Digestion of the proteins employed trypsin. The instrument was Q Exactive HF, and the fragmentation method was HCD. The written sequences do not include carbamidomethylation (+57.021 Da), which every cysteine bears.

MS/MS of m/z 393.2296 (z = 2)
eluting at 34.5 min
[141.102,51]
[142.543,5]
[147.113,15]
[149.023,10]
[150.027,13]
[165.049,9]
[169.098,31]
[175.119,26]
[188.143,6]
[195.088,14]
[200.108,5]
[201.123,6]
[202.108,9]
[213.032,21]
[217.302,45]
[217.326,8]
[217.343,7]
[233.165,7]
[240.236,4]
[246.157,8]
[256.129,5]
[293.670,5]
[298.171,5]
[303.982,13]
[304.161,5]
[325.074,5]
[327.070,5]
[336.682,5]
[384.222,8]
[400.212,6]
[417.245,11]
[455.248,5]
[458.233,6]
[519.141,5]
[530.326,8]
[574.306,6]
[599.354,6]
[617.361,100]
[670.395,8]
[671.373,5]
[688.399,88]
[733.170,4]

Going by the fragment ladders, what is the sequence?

A precursor at m/z 393.2296 with charge 2+ means a neutral mass of 784.445 Da.

The y series is read from the C-terminus and starts from water plus a proton (19.018):
y1 175.119: +156.101 = R
y2 304.161: +129.042 = E
y3 417.245: +113.084 = L/I
y4 530.326: +113.081 = L/I
y5 617.361: +87.035 = S
y6 688.399: +71.038 = A
What is left from the last y ion to MH+: 97.05 = P

Series: b; read from: N-terminus; start: a proton (1.007):
b2 169.098: +168.091 = a gap, perhaps A + P
b3 256.129: +87.031 = S

The matched peptide reads PASLLER and has a calculated mass of 784.444 Da. The ladders do not distinguish L from I.

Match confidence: 99%
Interpreted peaks:
175.119 y1+
304.161 y2+
417.245 y3+
530.326 y4+
617.361 y5+
688.399 y6+
169.098 b2+
256.129 b3+
599.354 y5-H2O+
671.373 y6-NH3+
141.102 a2+
384.222 p-H2O++
201.123 int SL